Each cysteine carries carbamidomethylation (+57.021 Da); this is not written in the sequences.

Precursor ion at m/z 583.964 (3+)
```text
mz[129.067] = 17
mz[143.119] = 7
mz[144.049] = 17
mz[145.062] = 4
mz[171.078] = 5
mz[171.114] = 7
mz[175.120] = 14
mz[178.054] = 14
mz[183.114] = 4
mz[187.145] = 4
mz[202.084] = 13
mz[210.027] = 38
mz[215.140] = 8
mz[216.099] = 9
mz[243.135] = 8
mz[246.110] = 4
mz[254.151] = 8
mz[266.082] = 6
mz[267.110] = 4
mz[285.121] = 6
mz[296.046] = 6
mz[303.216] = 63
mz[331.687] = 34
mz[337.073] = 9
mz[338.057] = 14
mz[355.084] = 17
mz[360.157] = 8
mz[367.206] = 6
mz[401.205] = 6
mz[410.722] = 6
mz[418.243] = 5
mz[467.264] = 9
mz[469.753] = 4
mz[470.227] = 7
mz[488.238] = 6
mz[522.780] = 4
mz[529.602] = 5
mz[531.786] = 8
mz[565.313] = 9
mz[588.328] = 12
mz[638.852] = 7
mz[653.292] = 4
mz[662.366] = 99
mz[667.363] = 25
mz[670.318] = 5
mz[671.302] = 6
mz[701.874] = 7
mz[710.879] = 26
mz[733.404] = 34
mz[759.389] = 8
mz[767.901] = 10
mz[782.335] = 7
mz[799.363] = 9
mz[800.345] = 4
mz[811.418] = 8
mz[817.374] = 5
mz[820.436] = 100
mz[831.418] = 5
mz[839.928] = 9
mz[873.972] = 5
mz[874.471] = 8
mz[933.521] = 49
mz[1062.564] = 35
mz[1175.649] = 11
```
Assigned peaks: 175.120 y1+ +R, 303.216 y2+ +K, 418.243 y3+ +D, 565.313 y4+ +F, 662.366 y5+ +P, 331.687 y5++, 733.404 y6+ +A, 367.206 y6++, 820.436 y7+ +S, 410.722 y7++, 933.521 y8+ +I, 467.264 y8++, 1062.564 y9+ +E, 531.786 y9++, 1175.649 y10+ +L, 588.328 y10++, 638.852 y11++ +T, 667.363 y12++ +G, 710.879 y13++ +S, 767.901 y14++ +N, 811.418 y15++ +S, 839.928 y16++ +G, 129.067 b2+ +AG, 216.099 b3+ +S, 817.374 b9+, 522.780 y9-H2O++, 701.874 y13-H2O++, 759.389 y14-NH3++, 831.418 y16-NH3++, 670.318 b8-H2O+, 671.302 b8-NH3+, 799.363 b9-H2O+, 800.345 b9-NH3+, 145.062 int GS, 187.145 int TL-CO, 202.084 int SN, 215.140 int TL, 243.135 int LE, 246.110 int SGT, 360.157 int PFD, 401.205 int GTLE
Sequence: AGSNSGTLEISAPFDKR
Posterior probability: 99%
Other possibilities: none in contention
PTMs: none
Chemical formula: C74H120N22O27
Calculated mass: 1748.8693 Da
Matched intensity: 77%
Bonds covered: 16 of 16
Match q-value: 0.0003
Protein: 3-oxoacyl-(Acyl-carrier-protein) synthase, KASII (KsCSTR_20960, A0A6G7GPN6)
Residues: 209-225
Taxon: Kuenenia stuttgartiensis
Precursor neutral mass: 1748.870 Da
Peptide ends: one end was not made by the enzyme
Residues the ladder does not order: none

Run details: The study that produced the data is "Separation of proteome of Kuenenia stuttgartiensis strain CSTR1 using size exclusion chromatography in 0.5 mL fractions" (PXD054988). Biological source: Candidatus Kuenenia stuttgartensis. Sample conditions: run type: fraction series; strain: CSTR1; material: cell extract; extract: size exclusion fraction F17 (0.5 mL); fraction: F17. The digest was prepared with trypsin. Note that the data were acquired on Orbitrap Fusion with HCD fragmentation.